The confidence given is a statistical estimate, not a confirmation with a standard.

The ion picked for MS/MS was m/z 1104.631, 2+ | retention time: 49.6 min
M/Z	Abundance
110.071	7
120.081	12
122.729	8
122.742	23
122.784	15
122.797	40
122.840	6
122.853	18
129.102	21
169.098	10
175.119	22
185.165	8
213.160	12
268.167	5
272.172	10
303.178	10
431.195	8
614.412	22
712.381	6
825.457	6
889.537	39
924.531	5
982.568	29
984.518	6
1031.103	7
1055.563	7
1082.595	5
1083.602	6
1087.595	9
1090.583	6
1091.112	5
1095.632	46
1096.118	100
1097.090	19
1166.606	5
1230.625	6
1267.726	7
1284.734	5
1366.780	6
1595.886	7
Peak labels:
- y1 +R, 175.119
- y5, 614.412
- y12, 1284.734
- y17++, 889.537
- y19++ +GE, 982.568
- y20++ +P, 1031.103
- b4, 431.195
- b7 +PLA, 712.381
- b8 +I, 825.457
- b9 +V, 924.531
- y9-NH3, 984.518
- y12-NH3, 1267.726
- y13-NH3, 1366.780
- parent-H2O++, 1095.632
- parent-NH3++, 1096.118
- int(IV-CO), 185.165
- int(IV), 213.160
- immonium F, 120.081
First choice: FPGEPLAIVGLLSQGDVIARR (prob. 0.90)
Chemical formula: C100H166N28O28; Monoisotopic mass: 2207.2426 Da; Share of listed intensity explained: 58%; Cleavages seen: 8 of 20; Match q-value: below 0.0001; Protein: Bifunctional protein PyrR (pyrR, B2ULR4); Protein's organism: Akkermansia muciniphila; Order not shown by the fragments: G3-E4, P5-A7, G10-D16, V17-R20

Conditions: The specimen is from Akkermansia muciniphila ATCC BAA-835. Sample conditions: strain: MucT (ATCC BAA-835); material: cells; medium: basal medium; treatment: vehicle control; time: 12 h. Proteolysis was carried out with trypsin. Measured on Orbitrap Exploris 480 (HCD).